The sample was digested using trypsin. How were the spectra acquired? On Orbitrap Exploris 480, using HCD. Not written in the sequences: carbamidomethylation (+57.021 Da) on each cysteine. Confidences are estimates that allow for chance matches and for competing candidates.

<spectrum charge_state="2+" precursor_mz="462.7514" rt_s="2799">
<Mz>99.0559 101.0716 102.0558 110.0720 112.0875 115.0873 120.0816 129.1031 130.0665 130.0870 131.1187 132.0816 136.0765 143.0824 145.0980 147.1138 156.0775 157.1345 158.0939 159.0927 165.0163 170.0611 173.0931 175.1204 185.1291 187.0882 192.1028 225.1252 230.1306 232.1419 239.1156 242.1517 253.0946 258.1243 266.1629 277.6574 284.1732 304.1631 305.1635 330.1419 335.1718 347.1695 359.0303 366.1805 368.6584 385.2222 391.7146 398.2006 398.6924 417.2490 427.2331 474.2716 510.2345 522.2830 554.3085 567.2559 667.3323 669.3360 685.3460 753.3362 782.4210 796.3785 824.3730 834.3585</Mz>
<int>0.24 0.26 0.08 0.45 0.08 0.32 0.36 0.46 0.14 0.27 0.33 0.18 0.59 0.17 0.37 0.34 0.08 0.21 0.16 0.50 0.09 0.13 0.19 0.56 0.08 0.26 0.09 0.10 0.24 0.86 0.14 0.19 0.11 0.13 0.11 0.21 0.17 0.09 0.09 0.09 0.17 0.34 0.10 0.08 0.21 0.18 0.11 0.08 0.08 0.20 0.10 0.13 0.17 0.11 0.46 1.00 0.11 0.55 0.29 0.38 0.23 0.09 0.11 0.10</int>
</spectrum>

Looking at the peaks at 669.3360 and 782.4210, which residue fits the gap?
The separation is 113.0850, consistent with leucine or isoleucine (L/I) at residue mass 113.0841.

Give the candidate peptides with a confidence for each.
1. AAIDHLER	confident

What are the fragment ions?
mz,ion
102.0558,imm(E)
110.0720,imm(H)
112.0875,imm(R-NH3)
115.0873,a2
143.0824,b2
158.0939,y1-NH3
175.1204,y1
277.6574,y4^2+
304.1631,y2
335.1718,y5^2+
366.1805,internal IDH
391.7146,y6^2+
417.2490,y3
427.2331,y7^2+
554.3085,y4
669.3360,y5
782.4210,y6

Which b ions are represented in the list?
b2.

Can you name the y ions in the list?
y1, y2, y3, y4, y5, y6 and y7.

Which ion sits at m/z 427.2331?
Assignment for m/z 427.2331: y7^2+, i.e. the last 7 residues (AIDHLER), charge 2+.

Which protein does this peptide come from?
Lipid storage droplets surface-binding protein 2 (100270785, A0A8R2G7F3), residues 83 to 90; number of other genes with the same peptide: 1.